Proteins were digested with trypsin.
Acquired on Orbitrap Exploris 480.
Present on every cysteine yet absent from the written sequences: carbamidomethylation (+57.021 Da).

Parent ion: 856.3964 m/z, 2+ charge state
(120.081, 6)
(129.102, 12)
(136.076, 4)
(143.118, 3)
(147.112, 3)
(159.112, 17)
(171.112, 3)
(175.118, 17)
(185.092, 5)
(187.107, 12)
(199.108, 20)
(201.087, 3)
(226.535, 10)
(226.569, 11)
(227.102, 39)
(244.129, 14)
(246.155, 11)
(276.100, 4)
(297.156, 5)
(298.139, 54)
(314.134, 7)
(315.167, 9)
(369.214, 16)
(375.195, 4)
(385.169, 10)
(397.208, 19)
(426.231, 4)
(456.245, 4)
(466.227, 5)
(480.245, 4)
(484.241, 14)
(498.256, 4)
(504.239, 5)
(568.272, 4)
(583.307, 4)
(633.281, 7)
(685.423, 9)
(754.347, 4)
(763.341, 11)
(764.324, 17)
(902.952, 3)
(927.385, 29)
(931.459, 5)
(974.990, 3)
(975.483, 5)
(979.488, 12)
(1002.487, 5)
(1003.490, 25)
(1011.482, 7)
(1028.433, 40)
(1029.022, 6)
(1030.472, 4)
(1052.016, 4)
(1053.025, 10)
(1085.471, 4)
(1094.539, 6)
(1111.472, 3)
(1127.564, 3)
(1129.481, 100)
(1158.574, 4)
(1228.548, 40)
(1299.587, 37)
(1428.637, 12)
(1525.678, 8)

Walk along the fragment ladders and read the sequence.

With m/z 856.3964 and charge 2+, the precursor has a neutral mass of 1710.778 Da.

Starting from water plus a proton (19.018), the y series reads from the C-terminus:
y1 175.118: +156.100 = R
y2 246.155: +71.037 = A
y3 375.195: +129.040 = E
y4 504.239: +129.044 = E
y5 633.281: +129.042 = E
y6 764.324: +131.043 = M
y7 927.385: +163.061 = Y
y8 1028.433: +101.048 = T
y9 1129.481: +101.048 = T
y10 1228.548: +99.067 = V
y11 1299.587: +71.039 = A
y12 1428.637: +129.050 = a mass that would fit E
y13 1525.678: +97.041 = P
MH+ - last y ion: 186.11 = tentatively S + V, order unknown

Reading from the N-terminal end, the b series starts at a proton (1.007):
b2 187.107: +186.100 = tentatively S + V, order unknown
b ion 484.241: +297.134 = a stretch of undetermined residues
b ion 583.307: +99.066 = V

The steps fix [gap 186.100]P[gap 129.050]AVTTYMEEEAR, where a mass stands for residues that they leave open.

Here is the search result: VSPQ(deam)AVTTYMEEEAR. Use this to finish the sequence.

186.100: VS, 186.100 by calculation
129.050: Q(deam), 129.043 by calculation
The peptide's calculated mass is 1710.777 Da.

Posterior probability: 99%
Marked peaks:
175.118  y1
246.155  y2
375.195  y3
504.239  y4
633.281  y5
764.324  y6
927.385  y7
1028.433  y8
1129.481  y9
1228.548  y10
1299.587  y11
1428.637  y12
1525.678  y13
763.341  y13++
187.107  b2
484.241  b5
583.307  b6
1111.472  y9-H2O
466.227  b5-H2O
159.112  a2
456.245  a5
143.118  AV-CO internal
171.112  AV internal
185.092  SP internal
199.108  PQ(deam)-CO internal
201.087  Q(deam)A internal
227.102  PQ(deam) internal
298.139  PQ(deam)A internal
314.134  SPQ(deam) internal
385.169  SPQ(deam)A internal
397.208  PQ(deam)AV internal
498.256  PQ(deam)AVT internal
136.076  immonium Y